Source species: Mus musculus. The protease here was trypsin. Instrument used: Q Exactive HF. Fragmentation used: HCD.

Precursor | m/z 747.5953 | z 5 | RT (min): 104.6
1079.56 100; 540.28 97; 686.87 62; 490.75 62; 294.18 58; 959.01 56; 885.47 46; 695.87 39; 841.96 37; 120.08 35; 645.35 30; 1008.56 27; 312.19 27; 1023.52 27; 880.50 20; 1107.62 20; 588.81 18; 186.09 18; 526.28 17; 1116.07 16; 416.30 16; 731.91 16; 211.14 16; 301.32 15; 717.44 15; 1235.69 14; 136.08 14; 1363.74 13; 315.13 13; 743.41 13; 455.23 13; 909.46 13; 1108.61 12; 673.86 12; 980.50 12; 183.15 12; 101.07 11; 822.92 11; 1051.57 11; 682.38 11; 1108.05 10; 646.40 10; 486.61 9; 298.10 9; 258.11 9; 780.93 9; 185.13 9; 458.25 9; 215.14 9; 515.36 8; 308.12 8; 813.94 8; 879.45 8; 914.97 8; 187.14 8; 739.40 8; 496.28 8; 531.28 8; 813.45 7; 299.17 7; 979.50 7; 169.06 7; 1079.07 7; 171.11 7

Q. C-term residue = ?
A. Lysine (K).

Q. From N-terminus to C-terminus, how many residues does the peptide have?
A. 33 amino acid residues.

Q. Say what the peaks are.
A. [(416.30, "y3 +RIK"), (515.36, "y4 +V"), (646.40, "y5 +M"), (717.44, "y6 +A"), (880.50, "y7 +Y"), (1008.56, "y8 +Q"), (1107.62, "y9 +V"), (1235.69, "y10 +Q"), (1363.74, "y11 +Q"), (682.38, "y11(2+)"), (731.91, "y12(2+) +V"), (813.45, "y13(2+) +Y"), (841.96, "y14(2+) +G"), (885.47, "y15(2+) +S"), (959.01, "y16(2+) +F"), (1023.52, "y17(2+) +E"), (1116.07, "y19(2+) +GQ"), (171.11, "b2 +IG"), (909.46, "b8"), (455.23, "b8(2+)"), (980.50, "b9 +A"), (490.75, "b9(2+)"), (1079.56, "b10 +V"), (540.28, "b10(2+)"), (588.81, "b11(2+) +P"), (645.35, "b12(2+) +L"), (695.87, "b13(2+) +T"), (780.93, "b15(2+) +LG"), (496.28, "y8-17(2+)"), (673.86, "y11-17(2+)"), (531.28, "b10-18(2+)"), (686.87, "b13-18(2+)"), (743.41, "b14-18(2+)"), (1051.57, "a10"), (183.15, "int. PL-28"), (186.09, "int. GQ"), (187.14, "int. LT-28"), (211.14, "int. PL"), (215.14, "int. LT"), (258.11, "int. QE"), (294.18, "int. PLT-18"), (299.17, "int. LGQ"), (308.12, "int. SGY"), (312.19, "int. PLT"), (315.13, "int. QDA"), (101.07, "imm. Q"), (120.08, "imm. F"), (136.08, "imm. Y"), (813.94, "y13(2+) M+1")]

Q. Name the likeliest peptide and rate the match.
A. IGRTHTQDAVPLTLGQEFSGYVQQVQYAMVRIK
Match probability: 0.99

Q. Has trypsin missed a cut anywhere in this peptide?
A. Yes: after R3 and R31 (2 in all).

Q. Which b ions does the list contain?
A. b2, b8, b9, b10, b11, b12, b13 and b15.